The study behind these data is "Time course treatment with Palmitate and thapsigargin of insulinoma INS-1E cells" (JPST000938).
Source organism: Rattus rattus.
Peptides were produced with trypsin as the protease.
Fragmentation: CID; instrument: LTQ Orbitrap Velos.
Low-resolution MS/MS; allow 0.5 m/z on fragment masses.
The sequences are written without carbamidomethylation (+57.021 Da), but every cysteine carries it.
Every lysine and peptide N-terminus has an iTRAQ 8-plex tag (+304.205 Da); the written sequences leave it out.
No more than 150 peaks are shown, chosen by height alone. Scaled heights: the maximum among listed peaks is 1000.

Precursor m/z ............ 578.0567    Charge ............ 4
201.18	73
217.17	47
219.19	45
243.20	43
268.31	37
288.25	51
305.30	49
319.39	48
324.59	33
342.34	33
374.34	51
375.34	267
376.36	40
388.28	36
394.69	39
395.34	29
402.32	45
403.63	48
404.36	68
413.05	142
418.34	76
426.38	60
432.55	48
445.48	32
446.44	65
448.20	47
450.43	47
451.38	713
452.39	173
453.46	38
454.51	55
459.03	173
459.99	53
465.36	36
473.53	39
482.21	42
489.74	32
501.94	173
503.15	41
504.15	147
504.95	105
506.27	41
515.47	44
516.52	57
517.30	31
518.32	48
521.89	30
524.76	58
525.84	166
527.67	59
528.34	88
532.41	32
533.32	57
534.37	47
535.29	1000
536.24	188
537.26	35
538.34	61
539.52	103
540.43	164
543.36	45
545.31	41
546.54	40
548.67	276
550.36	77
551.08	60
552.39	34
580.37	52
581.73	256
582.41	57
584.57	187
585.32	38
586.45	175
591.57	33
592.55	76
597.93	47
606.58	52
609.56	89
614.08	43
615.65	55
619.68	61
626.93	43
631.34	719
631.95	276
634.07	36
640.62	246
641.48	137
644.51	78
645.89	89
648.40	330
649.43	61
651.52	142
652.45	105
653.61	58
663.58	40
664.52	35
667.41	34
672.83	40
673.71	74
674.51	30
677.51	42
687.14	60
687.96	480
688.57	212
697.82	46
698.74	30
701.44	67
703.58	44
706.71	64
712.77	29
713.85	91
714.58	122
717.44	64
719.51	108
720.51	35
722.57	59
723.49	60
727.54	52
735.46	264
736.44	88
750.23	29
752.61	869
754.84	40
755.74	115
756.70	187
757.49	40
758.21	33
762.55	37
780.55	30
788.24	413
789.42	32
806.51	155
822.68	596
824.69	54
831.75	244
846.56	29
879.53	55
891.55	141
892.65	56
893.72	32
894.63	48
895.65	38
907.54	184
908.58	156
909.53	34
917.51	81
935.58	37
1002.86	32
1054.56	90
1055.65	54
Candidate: VQREETDVLEASLCSLR
Certainty: near certain
Modifications: only the fixed ones; Molecular formula: C89[13C]7H165N28[15N]O34S; Theoretical neutral mass: 2308.2000 Da; Matched intensity: 38%; Bonds covered: 10 of 16; Protein: Rab GTPase-binding effector protein 2 (Rabep2, Q62835); Location: 454-470; Neutral mass: 2308.198 Da; Residues whose order the peaks leave open: E4-L9, L16-R17
Annotated peaks: {"288.25": "y(2)", "375.34": "y(3)", "404.36": "b(1)", "532.41": "b(2)", "535.29": "y(4)", "536.24": "y(4) 13C", "631.34": "b(8)++ or y(5)-NH3", "648.40": "y(5)", "649.43": "y(5) 13C", "687.96": "b(9)++", "688.57": "b(3)", "735.46": "y(6)", "736.44": "y(6) 13C", "752.61": "b(10)++", "788.24": "b(11)++", "806.51": "y(7)", "822.68": "b(12)-H2O++", "831.75": "b(12)++", "917.51": "y(8)-H2O", "935.58": "y(8)"}